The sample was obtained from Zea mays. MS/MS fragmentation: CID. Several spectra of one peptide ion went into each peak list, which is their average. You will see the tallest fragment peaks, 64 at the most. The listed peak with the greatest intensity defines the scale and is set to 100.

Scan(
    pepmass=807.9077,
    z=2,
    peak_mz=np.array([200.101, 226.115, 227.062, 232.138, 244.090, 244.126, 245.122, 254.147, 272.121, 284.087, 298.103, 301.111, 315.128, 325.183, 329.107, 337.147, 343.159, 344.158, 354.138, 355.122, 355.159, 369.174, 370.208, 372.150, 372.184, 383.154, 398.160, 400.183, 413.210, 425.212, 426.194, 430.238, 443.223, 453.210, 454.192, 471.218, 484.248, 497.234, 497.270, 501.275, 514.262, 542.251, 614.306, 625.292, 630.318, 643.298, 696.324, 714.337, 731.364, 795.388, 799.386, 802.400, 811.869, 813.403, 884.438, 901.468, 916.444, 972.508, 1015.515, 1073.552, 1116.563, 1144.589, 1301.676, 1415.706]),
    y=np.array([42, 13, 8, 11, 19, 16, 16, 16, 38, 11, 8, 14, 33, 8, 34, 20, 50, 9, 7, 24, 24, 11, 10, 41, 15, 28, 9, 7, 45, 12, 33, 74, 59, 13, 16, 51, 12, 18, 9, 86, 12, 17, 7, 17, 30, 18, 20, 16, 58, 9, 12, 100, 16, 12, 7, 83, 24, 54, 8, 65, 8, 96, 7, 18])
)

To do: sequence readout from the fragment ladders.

Precursor neutral mass is 1613.801 Da (m/z 807.9077, charge state 2+).

Reading from the C-terminal end, the y series starts at water plus a proton (19.018):
y 430.238: +411.220 = a stretch that the mass alone does not identify
y 501.275: +71.037 = A
y 630.318: +129.043 = E
y 731.364: +101.046 = T
y 802.400: +71.036 = A
y 901.468: +99.068 = V
y 972.508: +71.040 = A
y 1073.552: +101.044 = T
y 1144.589: +71.037 = A
y 1415.706: +271.117 = perhaps D + R (order unknown)
Whole peptide (MH+) minus the last y ion: 199.10 = perhaps A + Q (order unknown)

The b-ion series, read from the N-terminus, with a start of 1.007 (one proton):
b2 200.101: +199.094 = perhaps A + Q (order unknown)
b3 315.128: +115.027 = D
b4 372.150: +57.022 = G
b5 471.218: +99.068 = V
b6 542.251: +71.033 = A
b7 643.298: +101.047 = T
b8 714.337: +71.039 = A
b9 813.403: +99.066 = V
b10 884.438: +71.035 = A

That gives <gap 199.094>DGVATAVATEA<gap 411.220>; these steps do not settle the rest.

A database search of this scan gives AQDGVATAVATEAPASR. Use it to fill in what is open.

Gap 199.094 -> AQ (199.096)
Gap 411.220 -> PASR (411.223)
The peptide's calculated mass is 1613.801 Da.

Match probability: 99%
Assigned peaks: 430.238 [y4]; 501.275 [y5]; 630.318 [y6]; 731.364 [y7]; 802.400 [y8]; 901.468 [y9]; 972.508 [y10]; 1073.552 [y11]; 1144.589 [y12]; 1415.706 [y15]; 200.101 [b2]; 315.128 [b3]; 372.150 [b4]; 471.218 [b5]; 542.251 [b6]; 643.298 [b7]; 714.337 [b8]; 813.403 [b9]; 884.438 [b10]; 245.122 [y2-17]; 413.210 [y4-17]; 484.248 [y5-17]; 298.103 [b3-17]; 354.138 [b4-18]; 355.122 [b4-17]; 453.210 [b5-18]; 454.192 [b5-17]; 625.292 [b7-18]; 696.324 [b8-18]; 795.388 [b9-18]; 344.158 [a4]; 443.223 [a5]; 514.262 [a6]; 799.386 [parent-17^2]; 226.115 [internal-ATA-18]; 244.090 [internal-QD]; 244.126 [internal-ATA]; 272.121 [internal-DGV]; 301.111 [internal-QDG]; 343.159 [internal-DGVA]; 369.174 [internal-EAPA]; 400.183 [internal-QDGV]